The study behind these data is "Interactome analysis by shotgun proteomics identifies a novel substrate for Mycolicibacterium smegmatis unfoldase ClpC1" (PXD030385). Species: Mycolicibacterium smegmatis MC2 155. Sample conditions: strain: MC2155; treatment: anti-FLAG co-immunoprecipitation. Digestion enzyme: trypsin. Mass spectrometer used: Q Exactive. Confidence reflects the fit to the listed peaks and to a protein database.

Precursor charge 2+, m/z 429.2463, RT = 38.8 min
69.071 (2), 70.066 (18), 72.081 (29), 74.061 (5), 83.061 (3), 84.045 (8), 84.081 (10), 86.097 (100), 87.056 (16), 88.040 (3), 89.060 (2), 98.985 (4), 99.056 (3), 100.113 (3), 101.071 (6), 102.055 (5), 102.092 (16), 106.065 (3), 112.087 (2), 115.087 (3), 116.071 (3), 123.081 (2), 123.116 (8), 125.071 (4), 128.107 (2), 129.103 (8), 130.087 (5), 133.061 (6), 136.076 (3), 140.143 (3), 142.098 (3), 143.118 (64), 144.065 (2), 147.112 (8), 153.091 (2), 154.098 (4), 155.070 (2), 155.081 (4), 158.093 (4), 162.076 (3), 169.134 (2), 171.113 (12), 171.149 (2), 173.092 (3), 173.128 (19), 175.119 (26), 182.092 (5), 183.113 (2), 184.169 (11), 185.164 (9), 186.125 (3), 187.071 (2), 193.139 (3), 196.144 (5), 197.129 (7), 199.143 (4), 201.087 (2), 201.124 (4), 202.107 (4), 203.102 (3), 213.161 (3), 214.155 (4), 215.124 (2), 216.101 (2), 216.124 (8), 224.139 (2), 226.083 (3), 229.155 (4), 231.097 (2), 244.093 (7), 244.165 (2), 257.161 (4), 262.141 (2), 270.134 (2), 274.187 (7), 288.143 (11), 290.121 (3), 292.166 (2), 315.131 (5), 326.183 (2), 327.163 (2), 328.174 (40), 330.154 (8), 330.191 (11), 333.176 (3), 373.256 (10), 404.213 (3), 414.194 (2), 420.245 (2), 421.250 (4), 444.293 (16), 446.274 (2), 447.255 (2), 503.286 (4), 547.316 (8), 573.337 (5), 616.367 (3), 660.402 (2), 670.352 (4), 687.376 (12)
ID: GLNEAVVR [high, 99%]
PTMs: none; Molecular formula: C36H64N12O12; Calculated monoisotopic mass: 856.4767 Da; Mass error: +1.6 ppm; Explained intensity: 48%; Backbone bonds with an ion: 6 of 7; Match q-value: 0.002; Precursor neutral mass: 856.478 Da
Peak labels: 72.081 imm(V), 84.045 imm(E-H2O), 86.097 imm(L/I), 87.056 imm(N), 102.055 imm(E), 112.087 imm(R-NH3), 143.118 a2, 158.093 y1-NH3, 171.113 b2, 171.149 int. VV-CO, 173.092 int. EA-CO, 175.119 y1, 199.143 int. VV, 201.087 int. EA, 226.083 int. NE-H2O, 244.093 int. NE, 257.161 a3, 274.187 y2, 315.131 int. NEA, 373.256 y3, 414.194 b4, 444.293 y4, 573.337 y5, 670.352 y6-NH3, 687.376 y6